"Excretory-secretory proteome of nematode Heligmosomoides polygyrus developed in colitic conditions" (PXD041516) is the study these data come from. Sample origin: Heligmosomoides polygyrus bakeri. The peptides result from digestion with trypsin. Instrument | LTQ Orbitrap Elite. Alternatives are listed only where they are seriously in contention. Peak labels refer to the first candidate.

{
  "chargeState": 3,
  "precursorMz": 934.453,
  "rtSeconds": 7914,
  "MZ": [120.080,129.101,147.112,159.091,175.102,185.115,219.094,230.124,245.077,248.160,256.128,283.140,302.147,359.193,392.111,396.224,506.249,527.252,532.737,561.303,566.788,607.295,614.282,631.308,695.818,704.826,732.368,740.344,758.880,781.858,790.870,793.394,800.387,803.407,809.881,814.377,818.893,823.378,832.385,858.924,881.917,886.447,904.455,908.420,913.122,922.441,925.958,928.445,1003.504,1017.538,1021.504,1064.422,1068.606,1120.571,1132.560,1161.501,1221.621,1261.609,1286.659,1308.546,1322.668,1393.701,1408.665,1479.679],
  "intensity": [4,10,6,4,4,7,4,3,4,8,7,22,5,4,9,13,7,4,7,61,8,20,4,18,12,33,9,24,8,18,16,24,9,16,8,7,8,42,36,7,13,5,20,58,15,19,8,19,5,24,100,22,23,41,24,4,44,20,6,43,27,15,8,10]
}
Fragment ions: {"immonium F": 120.080, "y1-H2O": 129.101, "y1": 147.112, "DE internal": 245.077, "y2": 248.160, "y3-H2O": 359.193, "DEM(+15.99) internal": 392.111, "y4": 506.249, "b5": 561.303, "b11++": 566.788, "y5": 607.295, "b12++": 631.308, "b13-H2O++": 695.818, "b13++": 704.826, "b7": 732.368, "b14++": 740.344, "b15-H2O++": 781.858, "b15++": 790.870, "y7": 793.394, "b8": 803.407, "b16-H2O++": 832.385, "b17-H2O++": 881.917, "b9-H2O": 886.447, "b9": 904.455, "y8": 908.420, "parent-CH4SO+++": 913.122, "parent-H2O+++": 928.445, "y9-H2O": 1003.504, "b10": 1017.538, "y9": 1021.504, "y10": 1120.571, "b11": 1132.560, "y11": 1221.621, "b12": 1261.609, "y12": 1322.668, "y13": 1393.701, "b14": 1479.679}
Best candidate: KGEFVGNATLDEM(+15.99)ATTVLDSVTEETK
Certainty: confident, 99%
Modified residues: oxidation on M13 | Matched intensity: 72% | Bond coverage: 18 of 25 | Organism: Heligmosomoides polygyrus | Residues the ladder does not order: K1-V5, G6-N7, S20-V21